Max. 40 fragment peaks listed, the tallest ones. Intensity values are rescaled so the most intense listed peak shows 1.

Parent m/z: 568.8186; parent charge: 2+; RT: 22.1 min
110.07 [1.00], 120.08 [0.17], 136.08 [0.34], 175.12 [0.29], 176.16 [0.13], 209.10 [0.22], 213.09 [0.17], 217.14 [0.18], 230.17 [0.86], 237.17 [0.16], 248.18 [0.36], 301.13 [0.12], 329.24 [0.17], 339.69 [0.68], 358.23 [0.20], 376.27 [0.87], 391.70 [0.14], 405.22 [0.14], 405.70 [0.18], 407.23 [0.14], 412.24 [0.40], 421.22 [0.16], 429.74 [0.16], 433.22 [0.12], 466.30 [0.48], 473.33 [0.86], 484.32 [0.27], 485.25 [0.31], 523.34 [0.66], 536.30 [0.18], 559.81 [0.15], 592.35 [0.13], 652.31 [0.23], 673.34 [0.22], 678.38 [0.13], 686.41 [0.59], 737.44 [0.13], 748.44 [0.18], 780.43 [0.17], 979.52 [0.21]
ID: ELAHYFK[TMT6plex]
How sure: 98%
Explained intensity: 45%; Bonds covered: 4 of 6; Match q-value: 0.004; From protein: Putative sulfate exporter family transporter (DQK91_12760, A0A6P1ZIS2); Precursor neutral mass: 1135.623 Da
Peak identities: imm(H) = 110.07; imm(F) = 120.08; imm(Y) = 136.08; intact tag = 230.17; y(1) = 376.27; y(4)²⁺ = 412.24; b(4)-H2O = 433.22; internal-LAHY = 485.25; y(2) = 523.34; prec-H2O²⁺ = 559.81; y(3) = 686.41

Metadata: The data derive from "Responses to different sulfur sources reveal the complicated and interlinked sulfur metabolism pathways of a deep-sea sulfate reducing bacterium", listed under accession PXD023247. Origin (species): Oceanidesulfovibrio marinus. The sample: run type: fraction series; strain: CS1; material: cells. Proteolysis: trypsin. These are HCD spectra acquired on Q Exactive Plus.